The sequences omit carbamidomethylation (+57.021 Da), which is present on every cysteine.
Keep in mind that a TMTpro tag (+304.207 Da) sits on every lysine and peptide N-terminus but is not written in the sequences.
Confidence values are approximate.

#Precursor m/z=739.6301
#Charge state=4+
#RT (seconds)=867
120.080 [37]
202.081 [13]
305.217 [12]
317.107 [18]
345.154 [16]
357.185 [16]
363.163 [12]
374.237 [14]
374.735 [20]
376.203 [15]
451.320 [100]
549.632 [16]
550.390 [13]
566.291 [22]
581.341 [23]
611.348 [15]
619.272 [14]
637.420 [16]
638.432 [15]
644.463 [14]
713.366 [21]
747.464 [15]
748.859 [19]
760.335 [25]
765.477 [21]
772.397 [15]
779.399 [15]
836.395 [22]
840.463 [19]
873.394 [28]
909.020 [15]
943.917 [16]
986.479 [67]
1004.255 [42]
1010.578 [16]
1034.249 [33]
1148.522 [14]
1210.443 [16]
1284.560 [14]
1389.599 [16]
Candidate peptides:
1. CTFCICQNFLNSDLLQSVK - probable, 90%
Mods: only the fixed ones
Monoisotopic mass: 2954.4950 Da
Mass error: -1.2 ppm
Intensity explained: 46%
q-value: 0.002
Peak assignments: imm. F 120.08, int. NS 202.08, intact tag 305.22, y4-H2O++ 374.24, y4-NH3++ 374.74, y1 451.32, y2 550.39, b2 566.29, y3 637.42, b3 713.37, y4-H2O 747.46, y4 765.48, b4 873.39, b5 986.48

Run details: Organism(s): Homo sapiens. The sample: run type: fraction series; material: spinal cord tissue; extract: high-pH reversed-phase peptide fraction; fraction: 23. The digesting enzyme was trypsin. Instrument: Orbitrap Astral, HCD.